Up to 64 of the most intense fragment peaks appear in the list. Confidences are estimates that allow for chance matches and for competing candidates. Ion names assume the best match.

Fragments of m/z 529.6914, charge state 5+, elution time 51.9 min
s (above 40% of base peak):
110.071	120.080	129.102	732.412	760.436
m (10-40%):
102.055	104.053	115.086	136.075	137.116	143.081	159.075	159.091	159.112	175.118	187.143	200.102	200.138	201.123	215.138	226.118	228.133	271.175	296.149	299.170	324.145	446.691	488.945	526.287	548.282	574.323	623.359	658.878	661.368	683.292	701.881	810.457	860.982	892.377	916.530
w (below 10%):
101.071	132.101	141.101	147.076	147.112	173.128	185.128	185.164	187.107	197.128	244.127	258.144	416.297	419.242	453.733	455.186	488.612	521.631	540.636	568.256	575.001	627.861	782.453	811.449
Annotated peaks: 104.053: imm. M, 110.071: imm. H, 120.080: imm. F, 159.075: internal-TG, 159.091: imm. W, 175.118: y1, 187.143: internal-LT-CO, 197.128: internal-LT-H2O, 200.138: y3-NH3(2+), 215.138: internal-LT, 244.127: internal-DK, 258.144: internal-TGV, 271.175: y2-NH3, 296.149: a2, 299.170: y8(3+), 324.145: b2, 416.297: y3, 453.733: b7-H2O(2+), 455.186: b3, 488.612: y13(3+), 488.945: y13(3+)+i, 521.631: y14(3+), 526.287: prec-NH3(5+), 540.636: y15(3+), 574.323: y16(3+), 623.359: y11(2+), 658.878: y12(2+), 683.292: b5, 732.412: y13(2+), 810.457: y15(2+), 860.982: y16(2+)
Rank 1: HWMLDKLTGVFAPRPSTGPHKLR [99%]
PTMs: none; Mass error: -0.5 ppm; Order taken from the database: H1-W2, L4-D5, K6-L7, P13-P15, S16-H20, K21-L22

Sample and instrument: organism=Homo sapiens. SILAC-labelled cell lysates mixed, limited proteolysis with proteinase K followed by trypsin (double digestion) or trypsin only (single digestion); bottom-up LC-MS/MS on a Q Exactive, three technical injections per biological replicate. Recorded for this sample: material: cell lysate; method: SILAC, Q Exactive; silac pair: MCF-10A vs MCF-7. Protein cleavage by trypsin. Fragmentation: HCD.